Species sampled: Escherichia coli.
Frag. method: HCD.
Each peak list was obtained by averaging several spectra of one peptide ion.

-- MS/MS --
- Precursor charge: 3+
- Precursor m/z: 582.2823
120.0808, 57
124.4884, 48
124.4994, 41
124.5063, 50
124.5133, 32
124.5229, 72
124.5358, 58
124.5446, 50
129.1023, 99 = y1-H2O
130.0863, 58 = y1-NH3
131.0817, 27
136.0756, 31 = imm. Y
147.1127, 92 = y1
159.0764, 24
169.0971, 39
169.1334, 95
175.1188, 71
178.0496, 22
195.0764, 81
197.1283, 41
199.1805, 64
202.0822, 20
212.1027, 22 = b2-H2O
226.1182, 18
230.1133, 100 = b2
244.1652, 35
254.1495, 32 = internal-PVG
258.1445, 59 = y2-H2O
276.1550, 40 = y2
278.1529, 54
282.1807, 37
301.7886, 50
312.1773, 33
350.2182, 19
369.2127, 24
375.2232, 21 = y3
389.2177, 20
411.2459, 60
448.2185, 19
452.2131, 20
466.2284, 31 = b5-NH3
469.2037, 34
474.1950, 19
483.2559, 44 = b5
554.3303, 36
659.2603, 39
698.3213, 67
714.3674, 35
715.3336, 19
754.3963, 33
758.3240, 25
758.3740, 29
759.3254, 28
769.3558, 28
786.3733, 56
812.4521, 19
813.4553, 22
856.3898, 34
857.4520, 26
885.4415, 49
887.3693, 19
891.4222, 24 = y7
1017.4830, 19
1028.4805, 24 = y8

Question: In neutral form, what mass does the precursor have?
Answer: 1743.825 Da, i.e. (m/z − 1.00728) × 3.

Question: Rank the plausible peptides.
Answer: TQPVGYAHDC(+57.02)QLVEK
P(correct): 99%

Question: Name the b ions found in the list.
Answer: b2 and b5.